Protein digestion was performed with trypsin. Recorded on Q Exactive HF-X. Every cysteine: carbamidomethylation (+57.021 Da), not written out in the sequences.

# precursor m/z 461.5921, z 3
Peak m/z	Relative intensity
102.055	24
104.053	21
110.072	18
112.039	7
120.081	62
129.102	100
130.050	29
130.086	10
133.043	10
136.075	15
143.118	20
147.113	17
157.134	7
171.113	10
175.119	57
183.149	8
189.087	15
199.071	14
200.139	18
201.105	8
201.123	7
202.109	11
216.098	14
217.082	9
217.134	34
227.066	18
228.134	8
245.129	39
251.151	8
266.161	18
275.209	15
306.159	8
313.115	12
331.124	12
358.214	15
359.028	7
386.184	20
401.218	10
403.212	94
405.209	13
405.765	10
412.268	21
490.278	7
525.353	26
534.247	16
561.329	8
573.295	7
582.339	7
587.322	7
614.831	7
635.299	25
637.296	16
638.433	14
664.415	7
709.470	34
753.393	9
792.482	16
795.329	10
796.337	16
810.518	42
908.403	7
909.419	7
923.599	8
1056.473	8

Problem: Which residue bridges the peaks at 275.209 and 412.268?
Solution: A gap of 137.059 fits histidine (H), residue mass 137.059.

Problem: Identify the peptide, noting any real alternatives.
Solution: (+42.01)-SDTNLTAILHKK
Estimated confidence: very high, 99%

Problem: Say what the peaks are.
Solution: 102.055 -> a1 | 110.072 -> imm(H) | 129.102 -> y1-H2O | 130.050 -> b1 | 130.086 -> y1-NH3 | 147.113 -> y1 | 217.082 -> a2 | 227.066 -> b2-H2O | 275.209 -> y2 | 313.115 -> int(DTN-H2O) | 331.124 -> int(DTN) | 405.765 -> y7²⁺ | 412.268 -> y3 | 525.353 -> y4 | 561.329 -> y10-NH3²⁺ | 638.433 -> y5 | 709.470 -> y6 | 810.518 -> y7 | 923.599 -> y8

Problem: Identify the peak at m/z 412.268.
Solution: What appears at m/z 412.268 is y3, namely the last 3 residues (HKK), charge 1+.